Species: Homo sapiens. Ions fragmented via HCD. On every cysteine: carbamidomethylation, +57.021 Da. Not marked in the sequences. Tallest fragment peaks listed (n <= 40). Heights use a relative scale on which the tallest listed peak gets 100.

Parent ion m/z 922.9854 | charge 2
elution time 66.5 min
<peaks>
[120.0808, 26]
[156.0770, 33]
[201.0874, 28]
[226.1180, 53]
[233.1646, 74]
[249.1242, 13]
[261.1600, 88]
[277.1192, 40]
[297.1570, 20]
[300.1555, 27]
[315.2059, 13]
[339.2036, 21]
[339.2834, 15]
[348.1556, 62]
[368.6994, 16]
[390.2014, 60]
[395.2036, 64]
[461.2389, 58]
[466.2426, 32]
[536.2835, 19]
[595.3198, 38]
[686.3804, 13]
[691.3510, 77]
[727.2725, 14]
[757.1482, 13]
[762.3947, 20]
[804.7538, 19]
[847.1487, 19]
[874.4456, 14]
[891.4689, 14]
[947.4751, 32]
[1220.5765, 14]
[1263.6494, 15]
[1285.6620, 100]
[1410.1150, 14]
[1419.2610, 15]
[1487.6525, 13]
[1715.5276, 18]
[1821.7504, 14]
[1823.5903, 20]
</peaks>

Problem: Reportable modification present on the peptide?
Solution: No, there is none to report.

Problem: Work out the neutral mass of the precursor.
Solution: M = (m/z − 1.00728) × 2 = 1843.956 Da.

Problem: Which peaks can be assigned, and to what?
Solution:
120.0808,immonium F
156.0770,y1
201.0874,int. EA
226.1180,int. PQ
233.1646,a2
249.1242,int. FE-CO
261.1600,b2
277.1192,int. FE
297.1570,int. APQ
300.1555,int. EAV
339.2036,int. PQL
348.1556,int. FEA
390.2014,b3
395.2036,y4
461.2389,b4
466.2426,y5
536.2835,int. PQAPAA
691.3510,y7
762.3947,y8
947.4751,y11
1285.6620,y14

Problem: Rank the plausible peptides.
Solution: LFEAVPQLGGAAPQAPAAH (99%)

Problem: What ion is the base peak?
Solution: The ion observed at m/z 1285.6620 is y14. It represents the last 14 residues (PQLGGAAPQAPAAH), charge 1+.

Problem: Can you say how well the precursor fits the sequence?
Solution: theoretical_mz=922.9863; error=-1.0 ppm.

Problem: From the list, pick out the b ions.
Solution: b2, b3 and b4.